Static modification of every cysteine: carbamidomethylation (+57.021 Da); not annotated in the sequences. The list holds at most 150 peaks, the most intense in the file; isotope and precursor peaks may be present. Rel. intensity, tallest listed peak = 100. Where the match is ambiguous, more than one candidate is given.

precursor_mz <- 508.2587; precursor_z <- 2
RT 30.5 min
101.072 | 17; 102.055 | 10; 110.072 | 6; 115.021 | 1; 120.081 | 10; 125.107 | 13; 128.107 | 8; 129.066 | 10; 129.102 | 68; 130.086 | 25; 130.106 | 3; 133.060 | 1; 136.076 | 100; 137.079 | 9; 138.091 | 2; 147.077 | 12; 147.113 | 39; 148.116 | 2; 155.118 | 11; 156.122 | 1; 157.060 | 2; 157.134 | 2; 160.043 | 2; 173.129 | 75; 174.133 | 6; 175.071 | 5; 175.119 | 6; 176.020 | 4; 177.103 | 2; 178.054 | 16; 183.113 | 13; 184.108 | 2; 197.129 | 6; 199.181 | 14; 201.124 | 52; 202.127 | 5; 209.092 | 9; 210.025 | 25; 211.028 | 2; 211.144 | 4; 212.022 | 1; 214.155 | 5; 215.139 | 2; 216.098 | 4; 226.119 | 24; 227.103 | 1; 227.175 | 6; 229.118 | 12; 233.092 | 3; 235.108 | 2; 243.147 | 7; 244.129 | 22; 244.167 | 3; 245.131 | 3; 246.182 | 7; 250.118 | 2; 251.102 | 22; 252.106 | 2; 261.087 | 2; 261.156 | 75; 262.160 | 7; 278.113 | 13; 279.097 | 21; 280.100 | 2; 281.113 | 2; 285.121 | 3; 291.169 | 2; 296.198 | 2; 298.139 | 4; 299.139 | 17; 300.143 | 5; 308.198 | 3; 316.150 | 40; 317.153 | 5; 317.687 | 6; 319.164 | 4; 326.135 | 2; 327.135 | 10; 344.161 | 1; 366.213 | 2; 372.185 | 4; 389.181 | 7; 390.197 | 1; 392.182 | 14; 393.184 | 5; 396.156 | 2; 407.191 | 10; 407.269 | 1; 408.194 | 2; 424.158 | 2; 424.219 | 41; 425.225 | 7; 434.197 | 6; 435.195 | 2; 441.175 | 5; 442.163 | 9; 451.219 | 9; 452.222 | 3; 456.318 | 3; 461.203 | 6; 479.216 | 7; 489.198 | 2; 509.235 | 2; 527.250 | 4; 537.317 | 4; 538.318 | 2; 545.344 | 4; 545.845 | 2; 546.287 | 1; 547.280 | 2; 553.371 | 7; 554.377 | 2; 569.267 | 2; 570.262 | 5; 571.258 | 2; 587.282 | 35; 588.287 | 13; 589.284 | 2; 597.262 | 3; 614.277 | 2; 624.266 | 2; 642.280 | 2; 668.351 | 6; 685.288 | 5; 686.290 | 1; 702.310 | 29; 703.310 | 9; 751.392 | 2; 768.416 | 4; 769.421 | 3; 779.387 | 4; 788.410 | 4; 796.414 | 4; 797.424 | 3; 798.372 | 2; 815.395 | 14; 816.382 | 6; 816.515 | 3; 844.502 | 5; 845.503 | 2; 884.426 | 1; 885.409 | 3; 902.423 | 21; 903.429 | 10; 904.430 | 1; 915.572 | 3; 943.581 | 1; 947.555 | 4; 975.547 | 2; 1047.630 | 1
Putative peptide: LSLDYYNK
Estimated probability: 99%
Chemical formula: C47H70N10O15; Monoisotopic mass: 1014.5022 Da; Share of listed intensity explained: 67%; Protein: Dynein axonemal heavy chain 3 (DNAH3, Q8TD57); Residues: 2635-2642; Observed mass: 1014.503 Da; Residues the ladder does not order: none
Fragment assignments:
129.102: y1-H2O
130.086: y1-NH3
130.106: y1-H2O M+1
136.076: imm Y
137.079: imm Y M+1
147.113: y1
148.116: y1 M+1
173.129: a2
174.133: a2 M+1
183.113: b2-H2O
201.124: b2
202.127: b2 M+1
229.118: internal-LD
243.147: y2-H2O
244.129: y2-NH3
245.131: y2-NH3 M+1
250.118: internal-YN-CO
251.102: internal-DY-CO
252.106: internal-DY-CO M+1
261.156: y2
262.160: y2 M+1
278.113: internal-YN
279.097: internal-DY
280.100: internal-DY M+1
296.198: b3-H2O
298.139: internal-SLD-H2O
299.139: internal-YY-CO
300.143: internal-YY-CO M+1
316.150: internal-SLD
317.153: internal-SLD M+1
327.135: internal-YY
392.182: internal-LDY
393.184: internal-LDY M+1
407.191: y3-NH3
408.194: y3-NH3 M+1
424.219: y3
425.225: y3 M+1
441.175: internal-YYN
442.163: internal-DYY
479.216: internal-SLDY
570.262: y4-NH3
587.282: y4
588.287: y4 M+1
685.288: y5-NH3
686.290: y5-NH3 M+1
702.310: y5
703.310: y5 M+1
798.372: y6-NH3
815.395: y6
902.423: y7
903.429: y7 M+1
904.430: y7 M+2

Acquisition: The sample material stems from Homo sapiens. The sample: material: ejaculated spermatozoa. The digesting enzyme was trypsin. Fragmentation | HCD.